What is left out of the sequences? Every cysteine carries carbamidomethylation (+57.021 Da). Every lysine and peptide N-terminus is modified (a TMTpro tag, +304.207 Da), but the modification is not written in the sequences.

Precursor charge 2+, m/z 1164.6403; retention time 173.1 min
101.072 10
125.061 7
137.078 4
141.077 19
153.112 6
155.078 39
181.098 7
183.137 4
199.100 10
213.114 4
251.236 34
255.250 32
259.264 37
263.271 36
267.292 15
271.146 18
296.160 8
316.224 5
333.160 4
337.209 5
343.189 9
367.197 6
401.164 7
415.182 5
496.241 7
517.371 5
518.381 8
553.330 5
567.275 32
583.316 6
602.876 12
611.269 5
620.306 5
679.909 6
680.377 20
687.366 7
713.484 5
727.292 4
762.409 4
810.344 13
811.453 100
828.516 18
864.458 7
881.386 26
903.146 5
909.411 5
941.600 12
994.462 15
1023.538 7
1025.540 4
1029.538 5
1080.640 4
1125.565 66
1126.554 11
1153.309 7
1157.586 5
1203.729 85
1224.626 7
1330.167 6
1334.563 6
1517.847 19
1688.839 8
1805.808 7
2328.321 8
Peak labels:
y3+ +ALL 316.22
y8+ 811.45
y11+ +PGC 1125.57
y12+ +V 1224.63
b2+ +IV 517.37
b4+ +PV 713.48
b5+ +D 828.52
b6+ +I 941.60
b8+ +YV 1203.73
b11+ +PGC 1517.85
internal-PPT 296.16
internal-PPTA 367.20
internal-PPTAE 496.24
internal-PPTAEA 567.28
Candidate: IVPVDIYVPGCPPTAEALL (90%)
Formula: C102[13C]7H175N21[15N]2O30S
Intensity explained: 41%
Cleavages seen: 8 of 18
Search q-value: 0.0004
Precursor neutral mass: 2327.266 Da
Specificity: one end was not made by the enzyme

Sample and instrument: This one is from Cricetulus griseus. Sample conditions: run type: fraction series; strain: CHO-K1 GS; material: cells; extract: tryptic peptides, high pH reversed-phase fraction; fraction: fraction 3. Protease for the digest: trypsin. Note that the instrument was timsTOF Pro.